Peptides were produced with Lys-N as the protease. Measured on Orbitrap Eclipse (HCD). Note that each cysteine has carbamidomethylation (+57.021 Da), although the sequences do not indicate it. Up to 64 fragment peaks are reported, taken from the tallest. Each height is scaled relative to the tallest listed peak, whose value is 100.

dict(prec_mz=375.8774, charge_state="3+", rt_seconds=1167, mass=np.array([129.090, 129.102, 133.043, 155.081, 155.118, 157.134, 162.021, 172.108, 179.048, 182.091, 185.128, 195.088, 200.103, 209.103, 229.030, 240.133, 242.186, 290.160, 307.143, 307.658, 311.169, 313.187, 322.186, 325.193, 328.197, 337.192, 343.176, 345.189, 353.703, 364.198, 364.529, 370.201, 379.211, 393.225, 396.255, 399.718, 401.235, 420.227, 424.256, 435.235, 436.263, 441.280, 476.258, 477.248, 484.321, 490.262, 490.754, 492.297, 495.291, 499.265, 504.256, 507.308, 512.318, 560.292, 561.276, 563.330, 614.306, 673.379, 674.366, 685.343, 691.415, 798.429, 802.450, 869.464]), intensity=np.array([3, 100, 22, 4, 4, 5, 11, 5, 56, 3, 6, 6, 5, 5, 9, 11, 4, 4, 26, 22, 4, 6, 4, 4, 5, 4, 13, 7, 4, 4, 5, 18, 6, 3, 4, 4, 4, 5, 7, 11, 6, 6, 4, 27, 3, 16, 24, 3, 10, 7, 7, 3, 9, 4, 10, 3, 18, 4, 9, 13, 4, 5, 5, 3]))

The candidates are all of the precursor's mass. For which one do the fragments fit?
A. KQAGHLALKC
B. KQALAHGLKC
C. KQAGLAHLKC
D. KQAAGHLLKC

Candidate B: KQALAHGLKC. In terms of matched b and y ions, the counts are 10 for A, 18 for B, 10 for C and 11 for D.

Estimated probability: 99%
Peak labels:
133.043,immonium C(cam)
157.134,AL-CO internal
172.108,QA-CO internal
179.048,y1
185.128,AL internal
195.088,HG internal
200.103,QA internal
209.103,AH internal
240.133,b2-NH3
242.186,LK internal
307.143,y2
307.658,y5^2+
311.169,b3-NH3
313.187,QAL internal
322.186,LAH internal
325.193,b6^2+
328.197,b3
343.176,y6^2+
345.189,b7-NH3^2+
353.703,b7^2+
370.201,parent-NH3^3+
379.211,LAHG internal
393.225,ALAH internal
399.718,y7^2+
401.235,b8-H2O^2+
420.227,y3
424.256,b4-NH3
435.235,y8^2+
436.263,HGLK internal
441.280,b4
477.248,y4
484.321,a5
490.754,y9-NH3^2+
495.291,b5-NH3
499.265,y9^2+
512.318,b5
614.306,y5
685.343,y6
798.429,y7
802.450,b8-NH3
869.464,y8